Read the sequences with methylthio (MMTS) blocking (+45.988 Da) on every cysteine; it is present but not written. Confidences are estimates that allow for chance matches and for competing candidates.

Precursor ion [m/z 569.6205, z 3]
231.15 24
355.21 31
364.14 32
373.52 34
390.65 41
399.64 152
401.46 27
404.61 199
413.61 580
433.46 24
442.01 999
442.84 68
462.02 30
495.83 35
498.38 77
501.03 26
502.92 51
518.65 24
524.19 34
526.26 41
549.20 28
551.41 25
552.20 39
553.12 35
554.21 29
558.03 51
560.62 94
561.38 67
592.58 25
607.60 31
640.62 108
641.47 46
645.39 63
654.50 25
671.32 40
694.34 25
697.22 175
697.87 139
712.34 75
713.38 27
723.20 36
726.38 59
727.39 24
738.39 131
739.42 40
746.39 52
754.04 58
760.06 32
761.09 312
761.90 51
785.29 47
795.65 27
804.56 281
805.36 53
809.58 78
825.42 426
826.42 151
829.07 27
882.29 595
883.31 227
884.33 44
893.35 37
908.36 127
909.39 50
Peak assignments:
m/z 524.19: y(4)
m/z 671.32: y(5)
m/z 785.29: y(6)
m/z 882.29: y(7)
m/z 442.01: y(7)^2+
m/z 498.38: y(8)^2+
m/z 761.09: y(14)^2+
m/z 804.56: y(15)^2+
m/z 712.34: b(8)
m/z 825.42: b(9)
m/z 413.61: b(9)^2+
m/z 404.61: b(9)-H2O^2+ or b(9)-NH3^2+
m/z 713.38: b(8) M+1
m/z 826.42: b(9) M+1
m/z 883.31: y(7) M+1
Peptide candidates:
* VSGRPGASLPNFDFDK [0.99]
PTMs: none | Formula: C76H115N21O24 | Error: -1.6 ppm | Matched intensity: 61% | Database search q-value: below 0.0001 | Source protein: Pyruvate carboxylase (BEMITA_LOCUS11534, A0A7S5HG27) | Residues: 987-1002 | Protein's organism: Bemisia tabaci | Neutral mass: 1705.840 Da

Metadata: Taxonomy: Bemisia tabaci. The sample: material: whole adult insects; medium: cotton seedlings. The digest was prepared with trypsin. Mass spectrometer: LTQ Orbitrap Velos. Fragment tolerance: 0.5 m/z.